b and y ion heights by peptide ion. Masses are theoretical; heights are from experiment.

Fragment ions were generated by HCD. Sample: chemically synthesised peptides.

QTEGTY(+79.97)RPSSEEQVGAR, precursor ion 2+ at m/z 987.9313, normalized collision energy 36
175.12 43 y(1)
230.11 5 b(2)
246.16 6 y(2)
303.18 30 y(3)
402.25 24 y(4)
530.30 29 y(5)
659.35 36 y(6)
729.82 5 y(12)++
788.39 7 y(7)
808.86 60 y(14)++
875.42 17 y(8)
962.45 5 y(9)
1059.51 100 y(10)

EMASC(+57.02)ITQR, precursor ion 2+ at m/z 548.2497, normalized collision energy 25
175.12 17 y(1)
261.09 32 b(2)
303.18 21 y(2)
332.13 10 b(3)
339.17 16 y(5)++
382.69 32 y(6)++
404.23 94 y(3)
418.21 24 y(7)++
419.16 2 b(4)
483.73 7 y(8)++
517.31 60 y(4)
579.19 1 b(5)
677.34 66 y(5)
692.27 1 b(6)
764.37 82 y(6)
835.41 100 y(7)
966.45 2 y(8)

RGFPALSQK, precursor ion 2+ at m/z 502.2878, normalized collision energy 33
147.11 65 y(1)
214.13 3 b(2)
229.63 3 b(4)++
265.15 3 b(5)++
275.17 13 y(2)
321.69 5 b(6)++
322.19 2 y(6)++
361.20 17 b(3)
362.20 31 y(3)
365.21 5 b(7)++
424.24 2 y(8)++
458.25 4 b(4)
475.29 9 y(4)
529.29 100 b(5)
546.32 2 y(5)
642.37 77 b(6)
643.38 29 y(6)
729.40 65 b(7)
790.45 2 y(7)
847.47 3 y(8)
857.46 40 b(8)

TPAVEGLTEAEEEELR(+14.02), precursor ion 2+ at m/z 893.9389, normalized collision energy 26
189.13 9 y(1)
199.11 18 b(2)
270.14 50 b(3)
302.22 10 y(2)
369.21 50 b(4)
431.26 3 y(3)
498.26 45 b(5)
555.28 14 b(6)
560.30 7 y(4)
668.36 32 b(7)
689.35 12 y(5)
709.84 2 y(12)++
759.37 3 y(13)++
769.41 12 b(8)
794.89 3 y(14)++
818.39 18 y(6)
843.42 33 y(15)++
889.43 53 y(7)
898.45 11 b(9)
969.49 9 b(10)
1018.47 42 y(8)
1098.53 3 b(11)
1119.52 100 y(9)
1227.57 3 b(12)
1232.60 23 y(10)
1289.62 98 y(11)
1418.66 92 y(12)
1517.73 19 y(13)
1588.77 17 y(14)

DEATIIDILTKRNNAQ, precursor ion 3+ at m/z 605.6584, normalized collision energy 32
245.08 100 b(2)
316.11 27 b(3)
365.70 3 y(6)++
416.23 5 y(7)++
417.16 15 b(4)
472.77 8 y(8)++
529.31 19 y(9)++
530.25 3 b(5)
586.82 30 y(10)++
602.30 26 y(5)
643.36 66 y(11)++
699.91 54 y(12)++
730.40 21 y(6)
750.43 49 y(13)++
785.95 69 y(14)++
831.44 22 y(7)
944.53 14 y(8)
1057.61 4 y(9)
1172.64 9 y(10)
1285.72 4 y(11)

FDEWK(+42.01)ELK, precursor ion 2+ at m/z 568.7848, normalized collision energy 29
147.11 29 y(1)
260.20 21 y(2)
263.10 72 b(2)
373.22 1 y(5)++
389.24 17 y(3)
392.15 24 b(3)
437.74 3 y(6)++
559.34 53 y(4)
745.42 66 y(5)
874.47 100 y(6)
877.37 3 b(6)
989.49 94 y(7)

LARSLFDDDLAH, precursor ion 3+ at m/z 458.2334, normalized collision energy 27
156.08 76 y(1)
185.13 9 b(2)
214.63 1 b(4)++
227.11 36 y(2)
228.12 2 y(4)++
271.18 6 b(5)++
285.63 3 y(5)++
340.20 21 y(3)
341.23 10 b(3)
343.14 4 y(6)++
344.71 2 b(6)++
402.22 13 b(7)++
416.68 9 y(7)++
428.26 18 b(4)
455.22 27 y(4)
459.74 3 b(8)++
517.25 3 b(9)++
541.35 100 b(5)
570.25 44 y(5)
594.79 14 y(10)++
630.30 46 y(11)++
685.28 73 y(6)
688.41 23 b(6)
803.44 8 b(7)
832.35 10 y(7)
918.47 2 b(8)
1033.49 7 b(9)

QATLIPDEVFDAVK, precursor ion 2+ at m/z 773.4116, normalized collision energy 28
147.11 2 y(1)
200.10 8 b(2)
301.15 6 b(3)
317.22 2 y(3)
414.23 13 b(4)
432.25 2 y(4)
510.26 4 y(9)++
527.32 7 b(5)
566.80 1 y(10)++
579.31 3 y(5)
678.38 2 y(6)
807.42 3 y(7)
922.45 2 y(8)
1019.50 100 y(9)
1132.59 13 y(10)
1245.67 6 y(11)
1346.72 10 y(12)

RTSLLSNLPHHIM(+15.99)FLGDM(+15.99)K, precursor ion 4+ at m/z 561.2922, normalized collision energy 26
147.11 2 y(1)
286.18 5 b(5)++
294.15 22 y(2)
329.70 3 b(6)++
345.19 3 b(3)
386.72 3 b(7)++
443.26 8 b(8)++
453.22 13 y(11)+++
458.27 37 b(4)
466.20 12 y(4)
490.91 2 y(12)+++
493.74 3 y(8)++
506.27 10 b(13)+++
528.93 3 y(13)+++
555.30 12 b(14)+++
557.94 10 y(14)+++
562.27 5 y(9)++
571.36 22 b(5)
579.28 3 y(5)
592.99 2 b(15)+++
628.85 5 b(11)++
630.80 7 y(10)++
650.34 18 b(17)+++
658.39 8 b(6)
679.32 100 y(11)++
685.39 3 b(12)++
726.35 5 y(6)
735.87 7 y(12)++
758.91 5 b(13)++
772.43 52 b(7)
792.89 13 y(13)++
832.44 3 b(14)++
836.40 17 y(14)++
873.38 2 y(7)
885.52 7 b(8)
1123.53 3 y(9)

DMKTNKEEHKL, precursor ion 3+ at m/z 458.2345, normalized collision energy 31
132.10 25 y(1)
199.13 4 y(3)++
247.07 12 b(2)
260.20 56 y(2)
392.22 9 y(6)++
397.26 30 y(3)
424.20 5 b(7)++
449.24 13 y(7)++
476.22 17 b(4)
499.77 57 y(8)++
526.30 23 y(4)
557.25 9 b(9)++
563.81 100 y(9)++
621.30 24 b(10)++
629.33 9 y(10)++
655.34 28 y(5)
783.44 10 y(6)
897.48 13 y(7)
998.53 18 y(8)